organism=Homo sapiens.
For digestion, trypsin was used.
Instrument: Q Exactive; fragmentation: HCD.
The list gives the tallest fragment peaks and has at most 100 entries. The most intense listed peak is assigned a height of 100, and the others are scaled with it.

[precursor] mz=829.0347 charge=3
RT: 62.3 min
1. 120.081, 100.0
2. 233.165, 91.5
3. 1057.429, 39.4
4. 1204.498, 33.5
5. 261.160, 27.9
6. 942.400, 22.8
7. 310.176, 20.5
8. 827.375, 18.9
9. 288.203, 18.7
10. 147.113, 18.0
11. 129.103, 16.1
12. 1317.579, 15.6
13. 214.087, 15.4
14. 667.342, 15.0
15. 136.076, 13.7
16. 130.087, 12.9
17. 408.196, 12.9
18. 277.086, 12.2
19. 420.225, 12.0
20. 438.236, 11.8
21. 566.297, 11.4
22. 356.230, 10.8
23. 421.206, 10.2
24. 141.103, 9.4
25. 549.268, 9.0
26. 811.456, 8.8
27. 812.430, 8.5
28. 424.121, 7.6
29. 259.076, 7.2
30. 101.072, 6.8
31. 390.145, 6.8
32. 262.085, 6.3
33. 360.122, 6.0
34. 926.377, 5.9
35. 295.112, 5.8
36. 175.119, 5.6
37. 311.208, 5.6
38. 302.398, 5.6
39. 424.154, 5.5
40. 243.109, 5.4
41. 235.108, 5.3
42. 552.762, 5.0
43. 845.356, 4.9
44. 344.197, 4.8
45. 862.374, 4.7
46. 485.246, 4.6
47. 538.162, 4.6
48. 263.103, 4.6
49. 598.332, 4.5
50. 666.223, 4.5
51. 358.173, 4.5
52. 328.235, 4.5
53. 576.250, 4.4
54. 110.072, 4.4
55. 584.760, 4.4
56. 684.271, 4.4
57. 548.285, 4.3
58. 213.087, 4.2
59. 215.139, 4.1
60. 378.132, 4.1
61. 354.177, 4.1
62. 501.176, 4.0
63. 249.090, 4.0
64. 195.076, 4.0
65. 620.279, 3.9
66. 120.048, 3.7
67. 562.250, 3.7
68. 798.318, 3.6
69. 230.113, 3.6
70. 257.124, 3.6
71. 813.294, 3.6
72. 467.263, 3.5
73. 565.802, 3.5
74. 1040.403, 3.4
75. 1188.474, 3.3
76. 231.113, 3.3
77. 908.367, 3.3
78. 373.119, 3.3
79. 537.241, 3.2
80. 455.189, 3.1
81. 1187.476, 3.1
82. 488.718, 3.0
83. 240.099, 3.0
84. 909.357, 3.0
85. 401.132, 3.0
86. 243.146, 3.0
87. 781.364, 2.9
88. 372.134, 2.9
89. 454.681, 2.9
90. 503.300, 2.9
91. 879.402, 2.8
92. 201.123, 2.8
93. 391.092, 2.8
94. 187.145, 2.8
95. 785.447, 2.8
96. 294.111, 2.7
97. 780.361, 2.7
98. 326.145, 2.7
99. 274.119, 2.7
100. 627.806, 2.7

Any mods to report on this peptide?
Yes (oxidation on M3, oxidation on M5, a diglycine remnant of ubiquitin on K8 and carbamidomethylation on C13).

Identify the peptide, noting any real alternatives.
LFM(ox)EM(ox)NQK(gg)LFDDC(cam)TQQYK
Confidence: high, 99%
Not ruled out: none close

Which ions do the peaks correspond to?
101.072 = Q immonium, 120.081 = F immonium, 129.103 = y1-H2O, 130.087 = y1-NH3, 136.076 = Y immonium, 147.113 = y1, 230.113 = int(TQ), 233.165 = a2, 235.108 = int(FD-CO), 243.109 = int(NQ), 249.090 = int(M(ox)E-CO), 257.124 = int(QQ), 259.076 = int(M(ox)E-H2O), 261.160 = b2, 262.085 = int(M(ox)N), 263.103 = int(FD), 277.086 = int(M(ox)E), 295.112 = int(FM(ox)), 310.176 = y2, 328.235 = int(K(gg)L-CO), 344.197 = b3-CH4SO, 356.230 = int(K(gg)L), 358.173 = int(TQQ), 378.132 = int(FDD), 390.145 = int(M(ox)NQ), 391.092 = int(DDC(cam)), 408.196 = b3, 420.225 = y3-H2O, 421.206 = y3-NH3, 424.121 = int(M(ox)EM(ox)), 424.154 = int(FM(ox)E), 438.236 = y3, 485.246 = int(NQK(gg)), 503.300 = int(K(gg)LF), 537.241 = b4, 538.162 = int(M(ox)EM(ox)N), 548.285 = y4-H2O, 549.268 = y4-NH3, 566.297 = y4, 576.250 = b8-NH3²⁺, 584.760 = b8²⁺, 598.332 = int(NQK(gg)L), 620.279 = b5-CH4SO, 667.342 = y5, 684.271 = b5, 780.361 = y11²⁺, 798.318 = b6, 827.375 = y6, 862.374 = b7-CH4SO, 908.367 = b7-H2O, 909.357 = b7-NH3, 926.377 = b7, 942.400 = y7, 1040.403 = y8-NH3, 1057.429 = y8, 1187.476 = y9-NH3, 1188.474 = y9-NH3 iso1, 1204.498 = y9, 1317.579 = y10

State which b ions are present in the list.
b2, b3, b4, b5, b6, b7 and b8.